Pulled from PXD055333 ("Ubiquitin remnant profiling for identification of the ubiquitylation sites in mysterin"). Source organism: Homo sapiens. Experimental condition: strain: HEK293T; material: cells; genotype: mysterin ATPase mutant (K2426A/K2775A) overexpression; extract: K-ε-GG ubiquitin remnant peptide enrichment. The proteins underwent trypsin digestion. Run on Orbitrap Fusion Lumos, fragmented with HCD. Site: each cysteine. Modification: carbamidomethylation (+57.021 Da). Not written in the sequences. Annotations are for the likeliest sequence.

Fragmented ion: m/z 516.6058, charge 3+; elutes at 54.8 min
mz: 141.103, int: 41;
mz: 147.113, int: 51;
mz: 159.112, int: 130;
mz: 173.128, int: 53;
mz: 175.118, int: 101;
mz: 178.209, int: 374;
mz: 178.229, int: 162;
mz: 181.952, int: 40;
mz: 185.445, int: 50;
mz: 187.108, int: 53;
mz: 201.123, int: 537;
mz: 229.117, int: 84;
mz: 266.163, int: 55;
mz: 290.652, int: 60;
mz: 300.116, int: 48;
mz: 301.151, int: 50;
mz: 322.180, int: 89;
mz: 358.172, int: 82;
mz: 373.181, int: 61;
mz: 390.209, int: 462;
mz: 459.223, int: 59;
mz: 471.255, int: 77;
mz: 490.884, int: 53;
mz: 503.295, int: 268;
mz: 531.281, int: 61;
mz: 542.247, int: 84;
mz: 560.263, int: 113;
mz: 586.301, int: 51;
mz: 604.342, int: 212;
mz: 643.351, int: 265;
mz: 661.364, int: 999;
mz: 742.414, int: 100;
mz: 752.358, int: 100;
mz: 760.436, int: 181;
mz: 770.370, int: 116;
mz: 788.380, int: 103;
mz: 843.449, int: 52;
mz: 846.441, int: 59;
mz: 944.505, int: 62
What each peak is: y1 +R at 175.118 | y3 +SQ at 390.209 | y4 +L at 503.295 | y5 +T at 604.342 | y6 +G at 661.364 | y7 +V at 760.436 | b2 +DI at 229.117 | b3 +K[GG] at 471.255 | b6 +DTT at 788.380 | y3-NH3 at 373.181 | y6-H2O at 643.351 | y6-H2O++ at 322.180 | y7-H2O at 742.414 | y9-H2O at 944.505 | b6-H2O at 770.370 | a2 at 201.123 | internal-K[GG]D at 358.172 | internal-K[GG]DT at 459.223
Possible identities:
  DIK[GG]DTTVGTLSQR, secure
PTMs: a diglycine remnant of ubiquitin on K3; Molecular formula: C63H110N20O25; Precursor mass error: +0.3 ppm; Backbone bonds with an ion: 8 of 12; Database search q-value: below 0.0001; From protein: 26S proteasome non-ATPase regulatory subunit 7 (PSMD7, P51665); Residues: 178-190; Neutral mass: 1546.796 Da